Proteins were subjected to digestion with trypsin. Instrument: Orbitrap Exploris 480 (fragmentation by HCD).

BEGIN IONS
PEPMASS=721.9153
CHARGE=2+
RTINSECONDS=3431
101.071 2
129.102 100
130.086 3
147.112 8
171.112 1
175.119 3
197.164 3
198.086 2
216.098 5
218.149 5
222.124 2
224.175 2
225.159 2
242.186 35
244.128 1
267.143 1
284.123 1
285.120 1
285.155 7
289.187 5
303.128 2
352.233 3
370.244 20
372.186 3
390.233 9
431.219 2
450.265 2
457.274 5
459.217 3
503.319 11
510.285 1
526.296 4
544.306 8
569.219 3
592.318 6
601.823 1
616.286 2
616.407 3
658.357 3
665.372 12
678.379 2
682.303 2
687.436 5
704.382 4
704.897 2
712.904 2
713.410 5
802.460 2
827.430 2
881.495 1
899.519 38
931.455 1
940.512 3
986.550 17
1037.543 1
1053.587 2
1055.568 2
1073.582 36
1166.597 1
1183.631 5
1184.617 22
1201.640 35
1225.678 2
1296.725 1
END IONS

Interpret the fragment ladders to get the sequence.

Precursor m/z 721.9153 at 2+ works out to 1441.816 Da neutral mass.

Series: y; read from: C-terminus; start: water plus a proton (19.018):
y1 147.112: +128.094 = K
y2 218.149: +71.037 = A
y3 289.187: +71.038 = A
y4 390.233: +101.046 = T
y5 503.319: +113.086 = L/I
y6 616.407: +113.088 = L/I
y7 687.436: +71.029 = A
y8 802.460: +115.024 = D
y9 899.519: +97.059 = P
y10 986.550: +87.031 = S
y11 1073.582: +87.032 = S
y12 1201.640: +128.058 = Q
What is left from the last y ion to MH+: 241.18 = a mass that would fit K + L/I

b series, reading in from the N-terminus, initial value a proton (1.007):
b2 242.186: +241.179 = a mass that would fit K + L/I
b3 370.244: +128.058 = Q
b4 457.274: +87.030 = S
b5 544.306: +87.032 = S
b ion 827.430: +283.124 = a mass that would fit P + W
b ion 940.512: +113.082 = L/I
b ion 1053.587: +113.075 = L/I
b ion 1225.678: +172.091 = a mass that would fit A + T
b ion 1296.725: +71.047 = A
Difference between MH+ less water and the last b ion: 128.09 = K

Together the steps give (241.179 Da)QSSPDALLTAAK, with each open stretch written as its mass. Read L as L or I.

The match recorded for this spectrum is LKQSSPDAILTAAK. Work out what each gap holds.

- LK: calculated 241.179, observed 241.179
Calculated mass 1441.814 Da; observed 1441.816 Da.

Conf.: very strong
Explained peaks: 129.102 is y1-H2O, 899.519 is y9, 1073.582 is y11, 1201.640 is y12, 242.186 is b2, 1184.617 is y12-NH3, 370.244 is b3, 986.550 is y10, 665.372 is y13^2, 503.319 is y5, 390.233 is y4, 544.306 is b5, 147.112 is y1, 592.318 is y12-H2O^2, 218.149 is y2, 687.436 is y7, 1183.631 is y12-H2O, 713.410 is p-NH3^2, 289.187 is y3, 457.274 is b4, 216.098 is internal-QS, 526.296 is b5-H2O, 352.233 is b3-H2O, 130.086 is y1-NH3, 940.512 is b9, 616.407 is y6, 225.159 is b2-NH3, 224.175 is b2-H2O, 450.265 is y9^2, 1053.587 is b10, 712.904 is p-H2O^2, 101.071 is immonium Q, 827.430 is b8, 1055.568 is y11-H2O, 802.460 is y8, 303.128 is internal-QSS, 1225.678 is b12, 198.086 is internal-QS-H2O, 881.495 is y9-H2O, 284.123 is internal-PDA, 1296.725 is b13, 244.128 is internal-TAA, 285.120 is internal-QSS-H2O